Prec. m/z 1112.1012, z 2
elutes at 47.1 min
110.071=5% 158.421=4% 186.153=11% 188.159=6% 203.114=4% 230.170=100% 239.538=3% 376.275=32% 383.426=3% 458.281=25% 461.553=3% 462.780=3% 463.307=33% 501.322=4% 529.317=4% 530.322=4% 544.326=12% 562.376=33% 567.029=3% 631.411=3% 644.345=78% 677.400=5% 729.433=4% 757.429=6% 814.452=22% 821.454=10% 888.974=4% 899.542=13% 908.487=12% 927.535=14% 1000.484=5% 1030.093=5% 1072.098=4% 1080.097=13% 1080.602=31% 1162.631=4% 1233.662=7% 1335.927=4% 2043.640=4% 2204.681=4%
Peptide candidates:
1) (+229.16)-K(+100.02)ADIGIAM(+15.99)GISGSDVSK(+229.16) [high, 90%]
PTMs: a TMT 6/10/11-plex tag on the N-terminus, succinylation on K1, oxidation on M8 and a TMT 6/10/11-plex tag on K17 | Chemical formula: C89[13C]8H165N21[15N]2O33S | Theoretical neutral mass: 2222.1870 Da | Error: +0.4 ppm | Intensity explained: 80% | Bond coverage: 12 of 16 | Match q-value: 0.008 | Protein's organism: Mus musculus
Assignments:
110.071=5%(unknown) 158.421=4%(unknown) 186.153=11%(unknown) 188.159=6%(unknown) 203.114=4%(unknown) 230.170=100%(intact tag) 239.538=3%(unknown) 376.275=32%(y1) 383.426=3%(unknown) 458.281=25%(b1) 461.553=3%(unknown) 462.780=3%(unknown) 463.307=33%(y2) 501.322=4%(a2) 529.317=4%(b2) 530.322=4%(unknown) 544.326=12%(unknown) 562.376=33%(y3) 567.029=3%(unknown) 631.411=3%(unknown) 644.345=78%(b3) 677.400=5%(y4) 729.433=4%(a4) 757.429=6%(b4) 814.452=22%(b5) 821.454=10%(y6) 888.974=4%(unknown) 899.542=13%(a6) 908.487=12%(y7) 927.535=14%(b6) 1000.484=5%(unknown) 1030.093=5%(unknown) 1072.098=4%(unknown) 1080.097=13%(parent-64(2+)) 1080.602=31%(parent-64(2+) M+1) 1162.631=4%(unknown) 1233.662=7%(unknown) 1335.927=4%(unknown) 2043.640=4%(unknown) 2204.681=4%(unknown)

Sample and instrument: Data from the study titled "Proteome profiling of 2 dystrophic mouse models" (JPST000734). The sample originates from Mus musculus. Sample details: strain: C57BL/6 background; material: tibialis anterior muscle; health: mixed: healthy and Duchenne muscular dystrophy models; time: 80 weeks of age; multiplexed genotypes: wild type, mdx, mdx52 (3 mice each); fraction: IEF fraction 16. Digestion: trypsin. Instrument used: Q Exactive. Fragmentation used: HCD.